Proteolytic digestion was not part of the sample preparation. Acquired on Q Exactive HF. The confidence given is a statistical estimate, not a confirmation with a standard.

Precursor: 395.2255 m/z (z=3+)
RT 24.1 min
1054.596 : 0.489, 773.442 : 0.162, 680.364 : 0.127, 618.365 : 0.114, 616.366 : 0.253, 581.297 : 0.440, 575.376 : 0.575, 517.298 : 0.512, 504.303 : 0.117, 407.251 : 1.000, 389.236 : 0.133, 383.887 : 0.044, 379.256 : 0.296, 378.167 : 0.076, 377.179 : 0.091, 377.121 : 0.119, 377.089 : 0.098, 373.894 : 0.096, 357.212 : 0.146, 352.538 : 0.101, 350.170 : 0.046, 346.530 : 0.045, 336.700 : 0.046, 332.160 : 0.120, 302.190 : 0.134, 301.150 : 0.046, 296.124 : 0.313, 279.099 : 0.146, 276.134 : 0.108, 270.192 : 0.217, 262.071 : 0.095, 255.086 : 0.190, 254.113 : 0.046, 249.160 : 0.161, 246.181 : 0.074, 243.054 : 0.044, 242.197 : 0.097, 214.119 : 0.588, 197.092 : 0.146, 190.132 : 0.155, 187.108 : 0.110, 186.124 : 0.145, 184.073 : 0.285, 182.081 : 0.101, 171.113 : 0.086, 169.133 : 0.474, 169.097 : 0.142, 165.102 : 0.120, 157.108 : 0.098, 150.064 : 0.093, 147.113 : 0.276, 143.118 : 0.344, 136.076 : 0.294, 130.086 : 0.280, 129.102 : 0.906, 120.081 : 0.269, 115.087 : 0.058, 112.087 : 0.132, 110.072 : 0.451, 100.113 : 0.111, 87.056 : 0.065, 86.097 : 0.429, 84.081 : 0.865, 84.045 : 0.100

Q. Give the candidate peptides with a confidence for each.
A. RIHPVSTM[Oxidation]VK (0.99)

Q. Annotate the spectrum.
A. 84.08: imm K-NH3; 86.10: imm L/I; 110.07: imm H; 112.09: imm R-NH3; 129.10: y1-H2O; 130.09: y1-NH3; 147.11: y1; 242.20: a2; 246.18: y2; 270.19: b2; 302.19: b5++; 336.70: b6-H2O++; 373.89: precursor-CH4SO+++; 379.26: a3; 407.25: b3; 504.30: b4; 517.30: y5-CH4SO; 581.30: y5; 616.37: y6-CH4SO; 680.36: y6; 773.44: b7-H2O

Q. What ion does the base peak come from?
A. m/z: 407.251 | Ion: b3 | Description: the first 3 residues (RIH), charge 1+

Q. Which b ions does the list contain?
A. b2, b3, b4 and b5.